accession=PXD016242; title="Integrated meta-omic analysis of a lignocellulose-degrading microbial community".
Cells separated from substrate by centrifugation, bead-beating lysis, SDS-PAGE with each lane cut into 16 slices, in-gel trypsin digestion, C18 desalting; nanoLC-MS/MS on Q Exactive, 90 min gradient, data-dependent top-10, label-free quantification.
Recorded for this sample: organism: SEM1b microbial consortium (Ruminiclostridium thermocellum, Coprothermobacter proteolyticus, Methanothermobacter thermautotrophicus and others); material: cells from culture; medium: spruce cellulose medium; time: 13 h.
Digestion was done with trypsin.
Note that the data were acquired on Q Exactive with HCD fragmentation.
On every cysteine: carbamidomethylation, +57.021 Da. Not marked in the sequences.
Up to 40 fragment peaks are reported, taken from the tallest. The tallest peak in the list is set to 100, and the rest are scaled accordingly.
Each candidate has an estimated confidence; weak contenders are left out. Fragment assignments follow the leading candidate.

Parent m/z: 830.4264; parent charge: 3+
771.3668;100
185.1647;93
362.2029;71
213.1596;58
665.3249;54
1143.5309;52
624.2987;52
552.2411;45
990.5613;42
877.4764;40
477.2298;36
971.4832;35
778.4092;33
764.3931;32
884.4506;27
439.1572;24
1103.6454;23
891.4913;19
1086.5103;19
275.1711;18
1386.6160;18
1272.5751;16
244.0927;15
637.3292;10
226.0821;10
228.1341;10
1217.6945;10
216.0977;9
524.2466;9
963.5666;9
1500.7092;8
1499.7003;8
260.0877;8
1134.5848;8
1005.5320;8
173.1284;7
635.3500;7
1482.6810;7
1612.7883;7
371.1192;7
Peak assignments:
| m/z | ion |
|---|---|
| 275.1711 | y3 |
| 362.2029 | y4 |
| 477.2298 | y5 |
| 624.2987 | y6 |
| 771.3668 | y7 |
| 884.4506 | y8 |
| 971.4832 | y9 |
| 1086.5103 | y10 |
| 1143.5309 | y11 |
| 1272.5751 | y12 |
| 1386.6160 | y13 |
| 1499.7003 | y14 |
| 1612.7883 | y15 |
| 213.1596 | b2 |
| 635.3500 | b6 |
| 764.3931 | b7 |
| 877.4764 | b8 |
| 990.5613 | b9 |
| 1103.6454 | b10 |
| 1217.6945 | b11 |
| 1482.6810 | y14-17 |
| 185.1647 | a2 |
| 216.0977 | int. SGA |
| 226.0821 | int. NE-18 |
| 228.1341 | int. LN |
| 244.0927 | int. NE |
| 260.0877 | int. GDS |
| 439.1572 | int. N(+0.98)GHE |
| 1500.7092 | y14 M+1 |
Candidates, best first: {"VIIN(+0.98)GHEIILNEGDSLFFDSGAK": 0.95}
Theoretical neutral mass: 2488.2486 Da
Precursor error: +3.5 ppm
Share of listed intensity explained: 80%
Bond coverage: 16 of 22
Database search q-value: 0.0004
Source protein: Cupin 2 conserved barrel domain protein (Cthe_0552, A3DCV9)
Location: 143-165
Species: Acetivibrio thermocellus